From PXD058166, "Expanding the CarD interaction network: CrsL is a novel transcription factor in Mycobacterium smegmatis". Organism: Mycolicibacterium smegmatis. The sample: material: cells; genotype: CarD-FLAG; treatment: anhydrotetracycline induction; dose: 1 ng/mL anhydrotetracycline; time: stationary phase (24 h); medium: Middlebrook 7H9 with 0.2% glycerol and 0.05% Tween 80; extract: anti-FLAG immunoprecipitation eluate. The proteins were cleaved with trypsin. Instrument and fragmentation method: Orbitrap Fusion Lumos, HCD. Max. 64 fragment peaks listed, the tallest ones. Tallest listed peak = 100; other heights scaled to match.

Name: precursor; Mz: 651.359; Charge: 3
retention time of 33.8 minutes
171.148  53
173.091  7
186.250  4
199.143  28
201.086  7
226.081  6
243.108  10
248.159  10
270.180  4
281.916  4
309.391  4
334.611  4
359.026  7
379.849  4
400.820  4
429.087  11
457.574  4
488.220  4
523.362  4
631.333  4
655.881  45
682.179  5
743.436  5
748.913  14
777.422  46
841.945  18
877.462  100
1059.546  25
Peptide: VVAEGGEPAAGRPVLMGITK
Conf.: 0.90
Bond coverage: 6 of 19
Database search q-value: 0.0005
From protein: DNA-directed RNA polymerase subunit beta' (rpoC, A0QS66)
Protein positions: 1194-1213
Observed mass: 1951.055 Da
Residues whose order the peaks leave open: G6-E7, P8-I18, T19-K20
Fragment matches: 171.148 a2, 173.091 AE-CO internal, 199.143 b2, 201.086 AE internal, 248.159 y2, 270.180 b3, 655.881 y13^2+, 748.913 y15^2+, 777.422 y16^2+, 841.945 y17^2+, 877.462 y18^2+